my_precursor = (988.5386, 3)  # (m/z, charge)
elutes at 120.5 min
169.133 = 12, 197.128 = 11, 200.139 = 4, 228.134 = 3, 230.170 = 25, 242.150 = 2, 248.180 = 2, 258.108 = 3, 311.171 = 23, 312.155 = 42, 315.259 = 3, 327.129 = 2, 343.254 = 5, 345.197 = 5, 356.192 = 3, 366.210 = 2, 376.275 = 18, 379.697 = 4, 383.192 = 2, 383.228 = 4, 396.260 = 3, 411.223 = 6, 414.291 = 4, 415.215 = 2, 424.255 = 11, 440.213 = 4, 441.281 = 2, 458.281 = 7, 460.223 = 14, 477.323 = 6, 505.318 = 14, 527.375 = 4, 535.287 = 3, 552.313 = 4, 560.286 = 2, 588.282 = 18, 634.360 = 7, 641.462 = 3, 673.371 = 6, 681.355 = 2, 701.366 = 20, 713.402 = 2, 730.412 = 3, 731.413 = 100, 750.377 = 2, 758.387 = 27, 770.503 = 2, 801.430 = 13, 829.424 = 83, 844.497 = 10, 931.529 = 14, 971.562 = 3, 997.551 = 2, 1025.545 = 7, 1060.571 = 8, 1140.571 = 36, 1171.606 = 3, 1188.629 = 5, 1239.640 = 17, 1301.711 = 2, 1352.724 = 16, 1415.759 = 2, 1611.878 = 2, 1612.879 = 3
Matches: {"(tmt)-DDQIGAPVDVLPVNLQESLPEEK(tmt)": 0.99}
Mods: a TMT 6/10/11-plex tag on the N-terminus and a TMT 6/10/11-plex tag on K23
Elemental formula: C125[13C]8H217N29[15N]2O44
Mass error: +1.2 ppm
Bond coverage: 20 of 22
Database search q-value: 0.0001
Species: Drosophila melanogaster
Measured neutral mass: 2962.594 Da
Assignments:
169.133,internal PV-CO
197.128,internal PV
200.139,internal NL-CO
228.134,internal NL
230.170,intact tag
242.150,internal QI
258.108,internal QE
311.171,internal PVN
312.155,internal PVD
345.197,b1
356.192,internal NLQ
366.210,y4(2+)
376.275,y1
383.192,internal APVD
411.223,internal PVDV
424.255,internal LPVN
460.223,b2
505.318,y2
552.313,internal PVNLQ
560.286,a3
588.282,b3
634.360,y3
673.371,a4
681.355,internal PVNLQE
701.366,b4
713.402,y4-H2O
731.413,y4
758.387,b5
801.430,a6
829.424,b6
844.497,y5
931.529,y6
997.551,a8
1025.545,b8
1060.571,y7
1140.571,b9
1171.606,y8-NH3
1188.629,y8
1239.640,b10
1301.711,y9
1352.724,b11
1415.759,y10
1611.878,y12
1612.879,y12 isotope

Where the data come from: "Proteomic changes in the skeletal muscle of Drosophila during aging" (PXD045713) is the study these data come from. Origin (species): Drosophila melanogaster. Sample conditions: run type: fraction series; strain: w1118; material: thorax (skeletal muscle), male; mixed conditions: age 1 week and 8 weeks; fraction: 6. The protease here was trypsin. Fragmentation was carried out by HCD, with Orbitrap Fusion as the instrument.